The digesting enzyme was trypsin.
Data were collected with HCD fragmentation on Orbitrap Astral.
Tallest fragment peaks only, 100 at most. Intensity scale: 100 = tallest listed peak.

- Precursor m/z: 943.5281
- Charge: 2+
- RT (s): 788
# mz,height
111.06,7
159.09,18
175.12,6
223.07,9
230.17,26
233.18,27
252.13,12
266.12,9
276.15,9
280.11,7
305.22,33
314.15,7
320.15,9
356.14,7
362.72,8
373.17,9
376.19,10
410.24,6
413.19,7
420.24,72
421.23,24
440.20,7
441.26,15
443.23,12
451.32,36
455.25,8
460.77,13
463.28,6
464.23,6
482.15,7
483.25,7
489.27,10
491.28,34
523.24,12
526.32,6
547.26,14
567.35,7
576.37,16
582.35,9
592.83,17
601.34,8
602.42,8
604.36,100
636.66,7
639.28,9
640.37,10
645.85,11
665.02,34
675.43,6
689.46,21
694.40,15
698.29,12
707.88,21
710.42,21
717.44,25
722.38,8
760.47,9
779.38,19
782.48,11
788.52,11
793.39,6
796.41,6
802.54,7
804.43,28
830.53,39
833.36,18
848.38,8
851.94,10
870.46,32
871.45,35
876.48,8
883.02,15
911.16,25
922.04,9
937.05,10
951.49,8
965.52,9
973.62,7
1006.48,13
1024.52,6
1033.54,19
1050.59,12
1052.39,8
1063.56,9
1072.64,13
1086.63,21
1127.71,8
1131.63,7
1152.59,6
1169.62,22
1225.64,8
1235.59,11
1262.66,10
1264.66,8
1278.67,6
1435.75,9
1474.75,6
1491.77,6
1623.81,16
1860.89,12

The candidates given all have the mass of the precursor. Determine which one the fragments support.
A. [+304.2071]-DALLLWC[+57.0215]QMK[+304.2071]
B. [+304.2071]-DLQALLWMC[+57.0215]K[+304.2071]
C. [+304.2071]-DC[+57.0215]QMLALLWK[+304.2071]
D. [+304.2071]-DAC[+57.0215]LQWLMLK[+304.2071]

Result: A, [+304.2071]-DALLLWC[+57.0215]QMK[+304.2071].

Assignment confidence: 0.99
Ions assigned:
159.09,immonium W
305.22,tag ion
420.24,b1
451.32,y1
463.28,a2
491.28,b2
576.37,a3
582.35,y2
604.36,b3
689.46,a4
710.42,y3
717.44,b4
802.54,a5
830.53,b5
870.46,y4
1152.59,y6-NH3
1169.62,y6
1435.75,b9